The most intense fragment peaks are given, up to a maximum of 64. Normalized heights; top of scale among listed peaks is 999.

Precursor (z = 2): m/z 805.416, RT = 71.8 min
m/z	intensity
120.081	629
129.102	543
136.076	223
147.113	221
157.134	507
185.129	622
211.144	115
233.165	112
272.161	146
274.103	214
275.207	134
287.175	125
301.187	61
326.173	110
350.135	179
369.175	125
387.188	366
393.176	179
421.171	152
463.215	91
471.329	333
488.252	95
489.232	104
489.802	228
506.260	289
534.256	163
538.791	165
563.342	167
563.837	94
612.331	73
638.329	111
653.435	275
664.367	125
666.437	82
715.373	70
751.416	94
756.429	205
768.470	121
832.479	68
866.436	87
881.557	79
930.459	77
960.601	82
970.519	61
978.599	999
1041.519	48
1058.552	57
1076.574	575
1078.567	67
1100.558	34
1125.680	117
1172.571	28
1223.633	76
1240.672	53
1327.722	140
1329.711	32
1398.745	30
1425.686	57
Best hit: LASDFPLDLS[Phospho]PVKK
Chance of being right: 0.99
Other possibilities: -
Calculated mass: 1608.8164 Da
Bond coverage: 10 of 13
Protein match: Zinc finger protein 462 (Znf462, B1AWL2)
Position in protein: 672-685
Taxon: Mus musculus
Measured neutral mass: 1608.817 Da
What each peak is: 120.081 (imm F) | 129.102 (y1-H2O) | 147.113 (y1) | 157.134 (a2) | 185.129 (b2) | 211.144 (int. PL) | 272.161 (b3) | 274.103 (int. ASD) | 275.207 (y2) | 326.173 (int. PLD) | 350.135 (int. SDF) | 369.175 (b4-H2O) | 387.188 (b4) | 421.171 (int. ASDF) | 471.329 (y4) | 489.802 (y9-H3PO4²⁺) | 506.260 (a5) | 534.256 (b5) | 538.791 (y9²⁺) | 563.342 (y10-H3PO4²⁺) | 612.331 (y10²⁺) | 638.329 (y5) | 653.435 (y6-H3PO4) | 664.367 (y12-H3PO4²⁺) | 751.416 (y6) | 756.429 (p-H3PO4²⁺) | 768.470 (y7-H3PO4) | 866.436 (y7) | 978.599 (y9-H3PO4) | 1041.519 (b10-H3PO4) | 1076.574 (y9) | 1223.633 (y10) | 1327.722 (y12-H3PO4)

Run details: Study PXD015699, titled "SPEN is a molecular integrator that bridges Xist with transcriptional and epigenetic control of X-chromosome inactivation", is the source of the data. Material from Mus musculus was analysed. Sample conditions: material: nuclear extract; extract: GFP-trap immunoprecipitate. Proteins were digested with trypsin. Spectra from Q Exactive HF-X, fragmentation method HCD.